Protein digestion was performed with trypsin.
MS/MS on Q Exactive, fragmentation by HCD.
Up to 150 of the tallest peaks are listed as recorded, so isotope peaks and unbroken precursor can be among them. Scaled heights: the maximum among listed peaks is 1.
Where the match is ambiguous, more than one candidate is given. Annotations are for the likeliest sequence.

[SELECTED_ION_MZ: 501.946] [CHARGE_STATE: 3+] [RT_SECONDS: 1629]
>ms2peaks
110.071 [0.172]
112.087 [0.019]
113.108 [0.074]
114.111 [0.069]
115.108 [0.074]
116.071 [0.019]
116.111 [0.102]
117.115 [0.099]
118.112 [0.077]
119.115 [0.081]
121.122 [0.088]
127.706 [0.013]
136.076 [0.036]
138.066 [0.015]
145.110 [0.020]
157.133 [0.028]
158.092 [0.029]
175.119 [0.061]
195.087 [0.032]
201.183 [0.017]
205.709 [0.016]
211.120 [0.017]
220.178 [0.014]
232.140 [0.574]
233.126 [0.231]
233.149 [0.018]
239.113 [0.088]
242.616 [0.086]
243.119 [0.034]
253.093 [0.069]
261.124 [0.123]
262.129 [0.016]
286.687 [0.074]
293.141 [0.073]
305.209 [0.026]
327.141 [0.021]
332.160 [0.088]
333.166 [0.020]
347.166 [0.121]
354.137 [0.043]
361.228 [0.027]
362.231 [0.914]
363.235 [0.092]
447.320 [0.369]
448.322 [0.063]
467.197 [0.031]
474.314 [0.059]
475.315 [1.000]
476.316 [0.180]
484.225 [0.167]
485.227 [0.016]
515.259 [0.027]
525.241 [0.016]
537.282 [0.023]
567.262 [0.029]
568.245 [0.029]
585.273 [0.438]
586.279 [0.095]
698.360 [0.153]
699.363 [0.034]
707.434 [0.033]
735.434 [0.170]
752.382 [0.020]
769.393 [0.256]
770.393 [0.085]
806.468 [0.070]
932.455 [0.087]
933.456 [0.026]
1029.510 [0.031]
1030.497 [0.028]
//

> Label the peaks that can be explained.
175.119,y1
232.140,y2
347.166,y3
484.225,y4
242.616,y4 2+
585.273,y5
293.141,y5 2+
698.360,y6
769.393,y7
932.455,y8
1029.510,y9
515.259,y9 2+
362.231,b1
475.315,b2
735.434,b4
806.468,b5
158.092,y1-NH3
467.197,y4-NH3
567.262,y5-H2O
568.245,y5-NH3
447.320,a2
707.434,a4
211.120,internal TH-CO
233.126,internal PY-CO
239.113,internal TH
253.093,internal HD
261.124,internal PY
332.160,internal PYA
110.071,immonium H
112.087,immonium R-NH3
136.076,immonium Y
113.108,tag reporter
114.111,tag reporter
115.108,tag reporter
116.111,tag reporter
117.115,tag reporter
118.112,tag reporter
119.115,tag reporter
121.122,tag reporter
243.119,y4 2+ iso1
262.129,internal PY iso1
333.166,internal PYA iso1
363.235,b1 iso1
448.322,a2 iso1
476.316,b2 iso1
485.227,y4 iso1
586.279,y5 iso1
699.363,y6 iso1
770.393,y7 iso1
933.456,y8 iso1

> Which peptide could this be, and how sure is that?
[iTRAQ8plex]-GIPYAITHDGR
Posterior probability: 99%

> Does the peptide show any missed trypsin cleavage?
Zero.